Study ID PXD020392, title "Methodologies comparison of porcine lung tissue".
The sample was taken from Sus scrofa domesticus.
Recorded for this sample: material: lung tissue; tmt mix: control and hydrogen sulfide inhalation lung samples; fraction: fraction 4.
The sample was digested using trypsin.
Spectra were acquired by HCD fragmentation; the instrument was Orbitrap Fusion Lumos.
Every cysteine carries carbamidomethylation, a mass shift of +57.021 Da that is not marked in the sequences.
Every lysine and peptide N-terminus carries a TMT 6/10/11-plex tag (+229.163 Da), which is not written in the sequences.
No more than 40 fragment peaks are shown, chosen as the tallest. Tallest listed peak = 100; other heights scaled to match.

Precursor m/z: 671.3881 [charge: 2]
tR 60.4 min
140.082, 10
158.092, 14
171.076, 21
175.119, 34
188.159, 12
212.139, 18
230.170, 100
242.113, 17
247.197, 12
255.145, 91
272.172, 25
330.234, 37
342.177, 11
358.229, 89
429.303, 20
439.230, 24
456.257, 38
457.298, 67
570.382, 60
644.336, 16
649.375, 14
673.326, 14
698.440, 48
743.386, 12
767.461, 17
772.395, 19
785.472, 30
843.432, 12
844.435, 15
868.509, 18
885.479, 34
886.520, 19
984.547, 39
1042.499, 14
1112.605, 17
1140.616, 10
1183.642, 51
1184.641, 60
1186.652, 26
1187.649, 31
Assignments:
- 158.092: y1-NH3
- 175.119: y1
- 230.170: cleaved tag
- 255.145: y2-NH3
- 272.172: y2
- 330.234: a1
- 342.177: y3-NH3
- 358.229: b1
- 429.303: a2
- 439.230: y4-NH3
- 456.257: y4
- 457.298: b2
- 570.382: b3
- 644.336: y6
- 698.440: b4
- 767.461: b5-H2O
- 772.395: y7
- 785.472: b5
- 868.509: b6-H2O
- 885.479: y8
- 886.520: b6
- 984.547: y9
Sequences that fit: {"QVLQSTPSPR": 0.99}
Modified residues: only the fixed ones; Precursor mass error: +0.1 ppm; Share of listed intensity explained: 70%; Bond coverage: 8 of 9; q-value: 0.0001